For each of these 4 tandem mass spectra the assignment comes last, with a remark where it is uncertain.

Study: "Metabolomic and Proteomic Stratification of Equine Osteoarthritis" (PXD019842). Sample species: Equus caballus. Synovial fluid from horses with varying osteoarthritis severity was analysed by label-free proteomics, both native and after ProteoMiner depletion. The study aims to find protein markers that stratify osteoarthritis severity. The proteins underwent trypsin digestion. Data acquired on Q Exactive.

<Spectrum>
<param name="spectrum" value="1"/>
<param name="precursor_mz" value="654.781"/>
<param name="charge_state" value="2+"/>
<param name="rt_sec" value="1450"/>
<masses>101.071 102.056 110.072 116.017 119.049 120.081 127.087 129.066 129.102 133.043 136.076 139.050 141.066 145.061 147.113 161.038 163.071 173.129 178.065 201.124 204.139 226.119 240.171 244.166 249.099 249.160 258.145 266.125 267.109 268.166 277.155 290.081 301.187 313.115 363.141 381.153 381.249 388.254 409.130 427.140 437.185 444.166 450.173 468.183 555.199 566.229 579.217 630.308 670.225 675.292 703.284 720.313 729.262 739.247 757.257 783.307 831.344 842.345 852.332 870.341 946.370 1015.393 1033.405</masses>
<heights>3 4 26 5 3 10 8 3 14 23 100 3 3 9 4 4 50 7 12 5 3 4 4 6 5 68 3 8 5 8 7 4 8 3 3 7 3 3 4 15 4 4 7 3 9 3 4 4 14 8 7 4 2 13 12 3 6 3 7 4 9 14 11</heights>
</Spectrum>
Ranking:
1) YIC(+57.02)EHQDSISG [99%]
Bonds covered: 8 of 10
Order not shown by the fragments: Y1-I2, S10-G11
Peak assignments: 101.071 is imm Q, 102.056 is imm E, 110.072 is imm H, 133.043 is imm C(cam), 136.076 is imm Y, 145.061 is y2-H2O, 163.071 is y2, 173.129 is internal SI-CO, 201.124 is internal SI, 249.099 is internal EH-H2O, 249.160 is a2, 258.145 is y3-H2O, 266.125 is internal HQ, 267.109 is internal EH, 277.155 is b2, 290.081 is internal C(+57.02)E, 381.153 is internal HQD, 409.130 is internal C(+57.02)EH-H2O, 427.140 is internal C(+57.02)EH, 437.185 is b3, 468.183 is internal HQDS, 555.199 is internal C(+57.02)EHQ, 566.229 is b4, 675.292 is a5, 703.284 is b5, 831.344 is b6, 946.370 is b7, 1015.393 is b8-H2O, 1033.405 is b8

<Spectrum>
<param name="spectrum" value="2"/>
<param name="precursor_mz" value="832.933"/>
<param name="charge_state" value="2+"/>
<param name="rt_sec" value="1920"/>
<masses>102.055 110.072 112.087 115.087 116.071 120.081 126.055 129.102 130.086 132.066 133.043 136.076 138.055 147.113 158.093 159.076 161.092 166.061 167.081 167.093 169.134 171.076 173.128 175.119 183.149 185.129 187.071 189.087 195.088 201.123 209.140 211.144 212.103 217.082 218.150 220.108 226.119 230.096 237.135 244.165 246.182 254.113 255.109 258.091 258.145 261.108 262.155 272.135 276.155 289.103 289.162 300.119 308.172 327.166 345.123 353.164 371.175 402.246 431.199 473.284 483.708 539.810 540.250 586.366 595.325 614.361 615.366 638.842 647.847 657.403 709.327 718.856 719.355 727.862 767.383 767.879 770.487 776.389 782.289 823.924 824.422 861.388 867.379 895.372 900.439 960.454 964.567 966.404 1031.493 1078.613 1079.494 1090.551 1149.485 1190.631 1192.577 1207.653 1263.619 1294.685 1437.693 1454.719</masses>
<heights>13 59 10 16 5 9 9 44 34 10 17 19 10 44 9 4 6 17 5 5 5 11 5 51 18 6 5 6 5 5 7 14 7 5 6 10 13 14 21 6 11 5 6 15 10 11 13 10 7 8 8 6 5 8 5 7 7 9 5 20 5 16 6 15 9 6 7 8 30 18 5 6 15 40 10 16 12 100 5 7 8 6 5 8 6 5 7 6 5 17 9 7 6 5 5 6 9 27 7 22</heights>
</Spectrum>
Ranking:
1) LPC(+57.02)SENH(+57.02)LALALNR [90%]
Bonds covered: 13 of 13
Order not shown by the fragments: none
Peak assignments: 102.055 is imm E, 110.072 is imm H, 112.087 is imm R-NH3, 133.043 is imm C(cam), 158.093 is y1-NH3, 175.119 is y1, 183.149 is a2, 185.129 is internal LA, 189.087 is internal SE-CO, 211.144 is b2, 217.082 is internal SE, 230.096 is internal PC(+57.02)-CO, 258.091 is internal PC(+57.02), 272.135 is y2-NH3, 289.162 is y2, 308.172 is internal H(+57.02)L, 345.123 is internal PC(+57.02)S, 353.164 is b3-H2O, 371.175 is b3, 402.246 is y3, 473.284 is y4, 539.810 is y9^2, 540.250 is b9^2, 586.366 is y5, 595.325 is y10-H2O^2, 638.842 is y11-H2O^2, 647.847 is y11^2, 657.403 is y6, 718.856 is y12-H2O^2, 719.355 is y12-NH3^2, 727.862 is y12^2, 767.383 is y13-H2O^2, 767.879 is y13-NH3^2, 770.487 is y7, 776.389 is y13^2, 782.289 is internal PC(+57.02)SENH(+57.02), 823.924 is parent-H2O^2, 824.422 is parent-NH3^2, 867.379 is a7, 895.372 is b7, 964.567 is y8, 1078.613 is y9, 1079.494 is b9, 1190.631 is y10-NH3, 1192.577 is b10, 1207.653 is y10, 1263.619 is b11, 1294.685 is y11, 1437.693 is y12-NH3, 1454.719 is y12

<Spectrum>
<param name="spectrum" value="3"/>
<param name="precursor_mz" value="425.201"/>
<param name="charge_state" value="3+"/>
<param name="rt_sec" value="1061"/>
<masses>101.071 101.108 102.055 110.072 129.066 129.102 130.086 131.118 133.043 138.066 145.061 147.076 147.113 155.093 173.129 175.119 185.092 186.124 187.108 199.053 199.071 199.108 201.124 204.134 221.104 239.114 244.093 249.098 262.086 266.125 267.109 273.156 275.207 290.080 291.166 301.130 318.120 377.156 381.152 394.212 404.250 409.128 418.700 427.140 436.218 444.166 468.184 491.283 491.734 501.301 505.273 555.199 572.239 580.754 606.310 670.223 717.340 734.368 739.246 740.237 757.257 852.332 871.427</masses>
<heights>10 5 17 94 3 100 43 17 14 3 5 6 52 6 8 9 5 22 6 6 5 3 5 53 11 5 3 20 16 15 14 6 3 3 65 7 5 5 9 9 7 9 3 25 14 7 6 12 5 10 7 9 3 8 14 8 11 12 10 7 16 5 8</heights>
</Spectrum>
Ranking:
1) IC(+57.02)EHQDSISGK [99%]
Bonds covered: 9 of 10
Order not shown by the fragments: C2-E3
Peak assignments: 101.071 is imm Q, 101.108 is imm K, 102.055 is imm E, 110.072 is imm H, 129.102 is y1-H2O, 130.086 is y1-NH3, 133.043 is imm C(cam), 145.061 is internal SG, 147.113 is y1, 173.129 is internal SI-CO, 186.124 is y2-H2O, 187.108 is y2-NH3, 201.124 is internal SI, 204.134 is y2, 239.114 is internal EH-CO, 244.093 is internal QD, 249.098 is internal EH-H2O, 262.086 is internal C(+57.02)E-CO, 266.125 is internal HQ, 267.109 is internal EH, 273.156 is y3-H2O, 290.080 is internal C(+57.02)E, 291.166 is y3, 381.152 is internal HQD, 404.250 is y4, 409.128 is internal C(+57.02)EH-H2O, 427.140 is internal C(+57.02)EH, 436.218 is y8^2, 468.184 is internal HQDS, 491.283 is y5, 491.734 is y9-H2O^2, 555.199 is internal C(+57.02)EHQ, 572.239 is y10-NH3^2, 580.754 is y10^2, 606.310 is y6, 717.340 is y7-NH3, 734.368 is y7, 852.332 is b7-H2O, 871.427 is y8

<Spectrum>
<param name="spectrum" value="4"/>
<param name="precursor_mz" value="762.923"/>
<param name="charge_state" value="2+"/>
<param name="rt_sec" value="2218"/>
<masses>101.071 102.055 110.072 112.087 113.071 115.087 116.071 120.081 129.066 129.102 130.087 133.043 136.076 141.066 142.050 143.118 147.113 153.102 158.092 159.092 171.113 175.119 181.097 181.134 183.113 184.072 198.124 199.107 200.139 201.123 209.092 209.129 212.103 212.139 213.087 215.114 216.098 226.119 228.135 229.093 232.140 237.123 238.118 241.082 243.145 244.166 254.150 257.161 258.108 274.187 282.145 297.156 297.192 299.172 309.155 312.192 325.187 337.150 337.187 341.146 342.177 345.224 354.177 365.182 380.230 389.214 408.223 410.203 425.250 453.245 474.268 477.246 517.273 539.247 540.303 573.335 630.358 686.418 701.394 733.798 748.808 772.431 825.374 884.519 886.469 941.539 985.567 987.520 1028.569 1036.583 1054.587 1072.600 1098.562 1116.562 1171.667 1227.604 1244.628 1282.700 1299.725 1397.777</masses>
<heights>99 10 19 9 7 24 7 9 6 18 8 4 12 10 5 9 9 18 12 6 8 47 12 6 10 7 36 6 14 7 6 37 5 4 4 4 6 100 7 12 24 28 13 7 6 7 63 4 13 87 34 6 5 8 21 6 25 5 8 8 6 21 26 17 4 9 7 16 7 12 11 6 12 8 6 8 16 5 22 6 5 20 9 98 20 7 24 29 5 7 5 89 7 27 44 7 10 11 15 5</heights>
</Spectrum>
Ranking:
1) (+57.02)-APQVSTPTLVEIGR [75%]
Peak assignments: 101.071 is a1, 102.055 is imm E, 112.087 is imm R-NH3, 129.066 is b1, 143.118 is internal IG-CO, 158.092 is y1-NH3, 171.113 is internal IG, 175.119 is y1, 181.097 is internal TP-H2O, 198.124 is a2, 199.107 is internal TP, 200.139 is internal QV-CO, 215.114 is y2-NH3, 226.119 is b2, 228.135 is internal QV, 232.140 is y2, 312.192 is internal PTL, 325.187 is internal PQV, 337.150 is b3-NH3, 345.224 is y3, 354.177 is b3, 425.250 is a4, 453.245 is b4, 474.268 is y4, 540.303 is internal PTLVE, 573.335 is y5, 686.418 is y6, 884.519 is y8, 985.567 is y9, 1054.587 is y10-H2O, 1072.600 is y10, 1171.667 is y11, 1282.700 is y12-NH3, 1299.725 is y12